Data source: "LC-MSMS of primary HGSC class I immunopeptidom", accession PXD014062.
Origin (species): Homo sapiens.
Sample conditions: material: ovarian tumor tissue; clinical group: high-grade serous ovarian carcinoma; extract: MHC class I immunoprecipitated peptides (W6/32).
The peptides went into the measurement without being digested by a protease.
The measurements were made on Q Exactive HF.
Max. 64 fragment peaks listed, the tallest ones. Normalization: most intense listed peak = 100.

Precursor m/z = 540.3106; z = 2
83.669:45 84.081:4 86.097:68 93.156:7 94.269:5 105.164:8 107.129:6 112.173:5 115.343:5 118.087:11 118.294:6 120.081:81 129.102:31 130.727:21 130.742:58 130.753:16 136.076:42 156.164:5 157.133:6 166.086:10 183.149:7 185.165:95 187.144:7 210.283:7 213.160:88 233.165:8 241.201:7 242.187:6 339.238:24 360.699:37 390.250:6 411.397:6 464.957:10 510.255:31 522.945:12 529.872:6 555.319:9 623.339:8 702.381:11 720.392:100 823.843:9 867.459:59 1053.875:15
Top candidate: VLFPLKSEF, 0.99
Formula: C54H82N10O13
Calculated monoisotopic mass: 1078.6063 Da
Precursor error: +0.3 ppm
Bond coverage: 5 of 8
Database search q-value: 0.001
Observed mass: 1078.607 Da
Order taken from the database: V1-L2, K6-E8
Fragment matches:
- 84.08: imm(K-NH3)
- 86.10: imm(L/I)
- 120.08: imm(F)
- 166.09: y1
- 185.17: a2
- 213.16: b2
- 242.19: LK internal
- 339.24: PLK internal
- 360.70: y6 2+
- 510.26: y4
- 623.34: y5
- 702.38: y6-H2O
- 720.39: y6
- 867.46: y7